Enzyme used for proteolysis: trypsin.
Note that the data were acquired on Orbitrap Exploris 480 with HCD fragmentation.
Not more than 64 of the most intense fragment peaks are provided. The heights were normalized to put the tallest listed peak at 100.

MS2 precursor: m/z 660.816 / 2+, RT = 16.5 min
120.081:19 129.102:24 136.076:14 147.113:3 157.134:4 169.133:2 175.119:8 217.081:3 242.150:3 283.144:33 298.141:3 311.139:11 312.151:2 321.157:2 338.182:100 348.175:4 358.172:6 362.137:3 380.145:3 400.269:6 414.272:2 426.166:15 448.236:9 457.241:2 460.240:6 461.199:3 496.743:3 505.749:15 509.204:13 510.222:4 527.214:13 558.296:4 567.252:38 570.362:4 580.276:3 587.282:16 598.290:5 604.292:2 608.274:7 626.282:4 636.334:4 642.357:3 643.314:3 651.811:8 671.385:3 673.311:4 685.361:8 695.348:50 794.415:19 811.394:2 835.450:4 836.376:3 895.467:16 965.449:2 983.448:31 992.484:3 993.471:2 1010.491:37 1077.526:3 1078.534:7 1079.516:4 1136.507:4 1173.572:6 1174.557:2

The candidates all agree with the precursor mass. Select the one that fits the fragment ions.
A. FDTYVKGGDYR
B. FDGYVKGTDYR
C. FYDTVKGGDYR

Answer C: FYDTVKGGDYR.

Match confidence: 0.99
Ion assignments:
338.182,y2
695.348,y6
567.252,y5
1010.491,y9
283.144,a2
983.448,b9
120.081,imm. F
794.415,y7
587.282,y10++
895.467,y8
505.749,y9++
426.166,b3
136.076,imm. Y
527.214,b4
509.204,b4-H2O
311.139,b2
448.236,y8++
175.119,y1
651.811,p-H2O++
608.274,b5-H2O
358.172,KGGD internal
598.290,a5
348.175,y6++
626.282,b5
362.137,YDT-H2O internal
380.145,YDT internal
217.081,DT internal
496.743,y9-H2O++
992.484,y9-H2O
321.157,y2-NH3
993.471,y9-NH3
811.394,b7